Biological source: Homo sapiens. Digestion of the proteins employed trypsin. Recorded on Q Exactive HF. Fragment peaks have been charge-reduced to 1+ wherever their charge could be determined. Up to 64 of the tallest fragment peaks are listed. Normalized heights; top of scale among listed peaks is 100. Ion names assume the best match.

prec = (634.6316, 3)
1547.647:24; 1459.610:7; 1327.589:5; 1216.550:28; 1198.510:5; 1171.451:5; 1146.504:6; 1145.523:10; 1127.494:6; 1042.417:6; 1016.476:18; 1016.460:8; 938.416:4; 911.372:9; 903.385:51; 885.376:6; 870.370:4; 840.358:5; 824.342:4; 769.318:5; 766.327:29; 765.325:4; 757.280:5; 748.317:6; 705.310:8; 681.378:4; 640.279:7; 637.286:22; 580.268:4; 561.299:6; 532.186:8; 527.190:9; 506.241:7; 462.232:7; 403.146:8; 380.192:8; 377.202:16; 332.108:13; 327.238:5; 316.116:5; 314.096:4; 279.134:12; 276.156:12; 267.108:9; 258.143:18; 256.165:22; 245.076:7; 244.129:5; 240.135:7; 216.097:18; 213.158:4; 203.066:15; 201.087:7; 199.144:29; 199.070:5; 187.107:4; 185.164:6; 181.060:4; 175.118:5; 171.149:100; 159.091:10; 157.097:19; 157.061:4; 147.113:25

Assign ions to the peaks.
y1 +K at 147.11, y2 +E at 276.16, y3 +T at 377.20, y4 +E at 506.24, y5 +M at 637.29, y6 +E at 766.33, y7 +H at 903.39, y8 +L at 1016.48, y9 +E at 1145.52, y10 +A at 1216.55, y13 +SDE at 1547.65, b2 +VV at 199.14, b3 +G at 256.17, y2-H2O at 258.14, y6-H2O at 748.32, y7-H2O at 885.38, y9-H2O at 1127.49, y11-H2O at 1327.59, y13-H2O^2 at 765.33, a2 at 171.15, VG internal at 157.10, VS internal at 187.11, EA internal at 201.09, SD internal at 203.07, GVS internal at 244.13, DE internal at 245.08, HE internal at 267.11, SDE-H2O internal at 314.10, DEA internal at 316.12, SDE internal at 332.11, ELH internal at 380.19, SDEA internal at 403.15, HEME internal at 527.19

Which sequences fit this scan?
VVGVSDEAELHEMETEK
Confidence: 99%

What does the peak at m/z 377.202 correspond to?
Peak m/z 377.202 -> y3: the last 3 residues (TEK), charge 1+.